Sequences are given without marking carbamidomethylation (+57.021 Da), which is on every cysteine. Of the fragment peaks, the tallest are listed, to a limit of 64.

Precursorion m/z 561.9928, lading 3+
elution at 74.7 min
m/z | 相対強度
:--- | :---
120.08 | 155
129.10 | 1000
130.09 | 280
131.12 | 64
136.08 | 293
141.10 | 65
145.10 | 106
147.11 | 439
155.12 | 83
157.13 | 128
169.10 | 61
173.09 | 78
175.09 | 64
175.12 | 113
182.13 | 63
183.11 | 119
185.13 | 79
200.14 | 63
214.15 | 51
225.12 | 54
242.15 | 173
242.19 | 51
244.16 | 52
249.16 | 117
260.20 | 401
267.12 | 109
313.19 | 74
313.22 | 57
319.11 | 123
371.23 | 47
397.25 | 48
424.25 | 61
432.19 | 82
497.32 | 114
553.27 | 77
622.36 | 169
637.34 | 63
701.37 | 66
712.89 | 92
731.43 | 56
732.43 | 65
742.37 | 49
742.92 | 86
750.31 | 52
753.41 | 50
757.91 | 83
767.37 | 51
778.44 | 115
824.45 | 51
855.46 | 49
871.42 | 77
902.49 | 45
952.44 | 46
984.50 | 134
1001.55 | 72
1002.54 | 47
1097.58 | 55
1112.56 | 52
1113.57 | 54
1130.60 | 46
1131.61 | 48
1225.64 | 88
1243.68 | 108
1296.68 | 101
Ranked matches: {"KALQLEVDRLEELK": "99%"}
Modifications: none | Calculated monoisotopic mass: 1682.9567 Da | Precursor mass error: -0.1 ppm | Intensity explained: 47% | Bond coverage: 9 of 13 | Protein's organism: Homo sapiens | Measured neutral mass: 1682.957 Da
Fragment ions:
m/z 129.10: y1-H2O
m/z 130.09: y1-NH3
m/z 147.11: y1
m/z 182.13: b2-H2O
m/z 183.11: b2-NH3
m/z 200.14: b2
m/z 242.19: y2-H2O
m/z 260.20: y2
m/z 313.19: int(ALQ)
m/z 313.22: b3
m/z 371.23: y3-H2O
m/z 424.25: b4-NH3
m/z 712.89: b12++
m/z 742.92: y12++
m/z 778.44: y13++
m/z 902.49: y7
m/z 1001.55: y8
m/z 1113.57: y9-NH3
m/z 1130.60: y9
m/z 1131.61: y9 iso1
m/z 1243.68: y10

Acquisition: The sample was sourced from Homo sapiens. Sample details: material: cultured cells; fraction: HILIC fraction 10. The sample was digested using trypsin. Fragmentation by HCD.